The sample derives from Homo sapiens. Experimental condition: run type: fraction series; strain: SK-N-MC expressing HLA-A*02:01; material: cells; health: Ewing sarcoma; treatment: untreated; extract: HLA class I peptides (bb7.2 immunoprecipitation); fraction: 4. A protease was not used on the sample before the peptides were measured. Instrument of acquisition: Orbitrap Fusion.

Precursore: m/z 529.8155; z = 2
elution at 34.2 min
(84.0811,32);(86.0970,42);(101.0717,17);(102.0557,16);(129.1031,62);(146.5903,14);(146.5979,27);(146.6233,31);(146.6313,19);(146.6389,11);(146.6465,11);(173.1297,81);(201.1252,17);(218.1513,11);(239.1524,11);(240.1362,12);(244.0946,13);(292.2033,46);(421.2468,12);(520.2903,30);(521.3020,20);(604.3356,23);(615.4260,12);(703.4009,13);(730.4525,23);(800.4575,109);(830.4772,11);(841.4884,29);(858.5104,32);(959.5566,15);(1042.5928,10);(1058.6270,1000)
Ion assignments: 84.0811 is imm(K-NH3); 86.0970 is imm(L/I); 101.0717 is imm(Q); 173.1297 is a_2; 201.1252 is b_2; 421.2468 is y_7-NH3^2+; 521.3020 is precursor-NH3^2+; 615.4260 is y_5; 730.4525 is y_6; 841.4884 is y_7-NH3; 858.5104 is y_7; 1058.6270 is precursor
Candidate: SLQDIKQKV [moderate, 80%]
Measured neutral mass: 1057.616 Da